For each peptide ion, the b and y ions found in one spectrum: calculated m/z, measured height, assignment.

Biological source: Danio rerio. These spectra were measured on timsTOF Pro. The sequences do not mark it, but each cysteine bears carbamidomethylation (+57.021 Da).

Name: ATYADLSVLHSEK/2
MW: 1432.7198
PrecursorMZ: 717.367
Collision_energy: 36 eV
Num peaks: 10
363.187 100 y3
407.193 29 b4
500.246 95 y4
522.219 47 b5
613.330 47 y5
635.304 63 b6
712.399 35 y6
799.431 62 y7
912.515 46 y8
1027.542 38 y9

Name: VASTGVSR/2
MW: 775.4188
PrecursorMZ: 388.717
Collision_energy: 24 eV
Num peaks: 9
258.145 5 b3
262.151 10 y2
359.193 4 b4
361.219 23 y3
416.214 2 b5
418.241 31 y4
519.289 25 y5
606.321 100 y6
677.358 43 y7

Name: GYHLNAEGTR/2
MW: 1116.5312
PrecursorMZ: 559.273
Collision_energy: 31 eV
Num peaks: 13
276.167 29 y2
333.188 17 y3
358.151 100 b3
462.231 16 y4
471.235 18 b4
533.268 38 y5
647.311 55 y6
656.315 11 b6
760.395 95 y7
785.358 10 b7
842.379 26 b8
897.454 13 y8
943.427 5 b9

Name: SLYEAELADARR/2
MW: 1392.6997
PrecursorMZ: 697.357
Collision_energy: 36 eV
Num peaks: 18
201.123 36 b2
331.220 26 y2
364.187 61 b3
402.257 100 y3
493.229 74 b4
517.284 64 y4
564.266 53 b5
588.321 76 y5
693.309 51 b6
701.405 48 y6
806.393 21 b7
830.448 44 y7
877.430 7 b8
901.485 41 y8
992.457 26 b9
1030.528 43 y9
1193.591 8 y10
1219.595 13 b11